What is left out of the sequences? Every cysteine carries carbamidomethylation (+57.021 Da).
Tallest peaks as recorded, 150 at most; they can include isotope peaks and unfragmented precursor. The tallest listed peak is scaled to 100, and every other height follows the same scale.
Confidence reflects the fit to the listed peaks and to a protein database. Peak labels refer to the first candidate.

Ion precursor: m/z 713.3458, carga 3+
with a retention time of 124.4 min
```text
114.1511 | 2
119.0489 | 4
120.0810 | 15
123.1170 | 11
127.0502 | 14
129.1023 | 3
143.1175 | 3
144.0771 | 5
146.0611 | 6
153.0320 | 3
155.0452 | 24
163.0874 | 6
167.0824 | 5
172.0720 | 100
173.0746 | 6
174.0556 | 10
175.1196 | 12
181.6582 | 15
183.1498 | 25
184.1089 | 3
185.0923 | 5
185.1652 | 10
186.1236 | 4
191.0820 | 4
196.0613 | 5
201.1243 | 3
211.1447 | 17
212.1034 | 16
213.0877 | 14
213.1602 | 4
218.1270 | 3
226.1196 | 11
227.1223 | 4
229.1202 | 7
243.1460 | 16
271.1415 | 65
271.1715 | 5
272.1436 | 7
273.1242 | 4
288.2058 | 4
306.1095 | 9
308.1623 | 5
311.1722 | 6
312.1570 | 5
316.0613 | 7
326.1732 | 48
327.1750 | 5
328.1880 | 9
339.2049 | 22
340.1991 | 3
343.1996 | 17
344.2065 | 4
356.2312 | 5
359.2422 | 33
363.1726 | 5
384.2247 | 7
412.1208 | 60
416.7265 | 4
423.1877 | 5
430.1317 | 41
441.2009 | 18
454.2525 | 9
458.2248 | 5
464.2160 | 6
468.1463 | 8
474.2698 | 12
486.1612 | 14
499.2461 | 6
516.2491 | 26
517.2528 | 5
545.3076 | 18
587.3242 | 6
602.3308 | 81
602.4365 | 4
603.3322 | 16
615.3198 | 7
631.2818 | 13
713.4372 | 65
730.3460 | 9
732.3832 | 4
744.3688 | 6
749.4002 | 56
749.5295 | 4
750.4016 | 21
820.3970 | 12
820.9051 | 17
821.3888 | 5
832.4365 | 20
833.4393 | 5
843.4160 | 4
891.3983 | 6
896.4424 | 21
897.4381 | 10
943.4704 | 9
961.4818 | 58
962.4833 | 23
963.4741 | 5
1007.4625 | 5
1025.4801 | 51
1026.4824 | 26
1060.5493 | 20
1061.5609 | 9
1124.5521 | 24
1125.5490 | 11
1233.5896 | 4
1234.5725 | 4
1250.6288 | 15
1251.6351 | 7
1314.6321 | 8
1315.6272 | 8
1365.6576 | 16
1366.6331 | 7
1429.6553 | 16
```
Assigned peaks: 172.0720 is b2+, 602.3308 is y6+, 271.1415 is b3+, 961.4818 is y9-CH4SO+, 749.4002 is y7+, 1025.4801 is y9+, 326.1732 is int. IDP, 359.2422 is y3+, 516.2491 is int. PLDW[Trp->Kynurenin], 1026.4824 is y9+ isotope, 183.1498 is int. PL-CO, 155.0452 is b2-NH3+, 1124.5521 is y10+, 962.4833 is y9-CH4SO+ isotope, 896.4424 is y8+, 750.4016 is y7+ isotope, 832.4365 is y8-CH4SO+, 1060.5493 is y10-CH4SO+, 545.3076 is y5+, 441.2009 is int. DPLD, 211.1447 is int. PL, 820.9051 is y14++ isotope, 1365.6576 is y12-CH4SO+, 603.3322 is y6+ isotope, 243.1460 is a3+, 1429.6553 is y12+, 120.0810 is F immonium, 1250.6288 is y11-CH4SO+, 213.0877 is int. DP, 820.3970 is y14++, 175.1196 is y1+, 474.2698 is y4+, 1125.5490 is y10+ isotope, 185.1652 is int. VI-CO, 897.4381 is y8+ isotope, 1061.5609 is y10-CH4SO+ isotope, 306.1095 is int. DW[Trp->Kynurenin], 328.1880 is int. VID, 1315.6272 is y11+ isotope, 1314.6321 is y11+, 615.3198 is int. PLDW[Trp->Kynurenin]V, 229.1202 is y4-NH3++, 384.2247 is b4+, 1251.6351 is y11-CH4SO+ isotope, 272.1436 is b3+ isotope, 499.2461 is b5+, 173.0746 is b2+ isotope, 1007.4625 is y9-H2O+, 517.2528 is int. PLDW[Trp->Kynurenin] isotope, 144.0771 is a2+, 833.4393 is y8-CH4SO+ isotope, 185.0923 is int. DP-CO, 356.2312 is a4+, 327.1750 is int. IDP isotope, 288.2058 is y2+, 732.3832 is y7-NH3+, 213.1602 is int. VI
Matches:
- GNVIDPLDW[Trp->Kynurenin]VEM[Oxidation]FGADALR - 0.90
Chemical formula: C94H144N24O31S; Calculated monoisotopic mass: 2137.0150 Da; Precursor mass error: +0.3 ppm; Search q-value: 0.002; Protein's organism: Mycobacterium tuberculosis; Precursor neutral mass: 2137.016 Da; Order taken from the database: G1-N2, P6-L7

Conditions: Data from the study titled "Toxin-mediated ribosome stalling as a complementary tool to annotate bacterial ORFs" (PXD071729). Sample origin: Mycobacterium tuberculosis H37Rv. Digestion was done with trypsin. Which instrument? Orbitrap Eclipse.